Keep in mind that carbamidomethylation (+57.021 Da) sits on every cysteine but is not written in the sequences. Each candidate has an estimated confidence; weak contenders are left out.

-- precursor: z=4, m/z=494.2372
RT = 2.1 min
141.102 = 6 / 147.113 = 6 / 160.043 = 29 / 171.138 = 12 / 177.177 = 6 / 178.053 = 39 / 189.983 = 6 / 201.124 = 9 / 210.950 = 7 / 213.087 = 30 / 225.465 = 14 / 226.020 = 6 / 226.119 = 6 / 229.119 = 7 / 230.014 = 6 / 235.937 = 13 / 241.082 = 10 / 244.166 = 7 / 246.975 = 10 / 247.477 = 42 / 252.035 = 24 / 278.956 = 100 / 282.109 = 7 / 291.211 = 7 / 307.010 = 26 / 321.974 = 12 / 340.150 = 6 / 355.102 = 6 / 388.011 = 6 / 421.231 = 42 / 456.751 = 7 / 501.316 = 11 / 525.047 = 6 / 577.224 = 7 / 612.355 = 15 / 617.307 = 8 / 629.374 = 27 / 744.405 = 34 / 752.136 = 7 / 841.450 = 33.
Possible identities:
  M(ox)DKADQEEVAPDQTRPK (prob. 0.99)
Formula: C80H132N24O32S
Intensity explained: 28%
Precursor neutral mass: 1972.920 Da
Peak labels:
| m/z | ion |
|---|---|
| 147.113 | y1 |
| 244.166 | y2 |
| 421.231 | y7(2+) |
| 456.751 | y8(2+) |
| 501.316 | y4 |
| 577.224 | b5 |
| 612.355 | y5-17 |
| 629.374 | y5 |
| 744.405 | y6 |
| 841.450 | y7 |

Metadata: Species sampled: Xenopus laevis. The study isolates L-bodies, RNA-protein condensates involved in RNA localization in Xenopus oocytes, and characterizes their proteome. Cross-linked stage II oocyte lysate was separated by size-exclusion chromatography, and void-volume fraction pools were immunoprecipitated with antibodies against an hnRNP protein or Staufen, or with control IgG, for LC-MS/MS. Conditions of this sample: material: oocyte lysate, cross-linked, size-exclusion void-volume fractions; time: stage II oocyte. The protein sample was treated with trypsin for digestion. Data were collected on Q Exactive.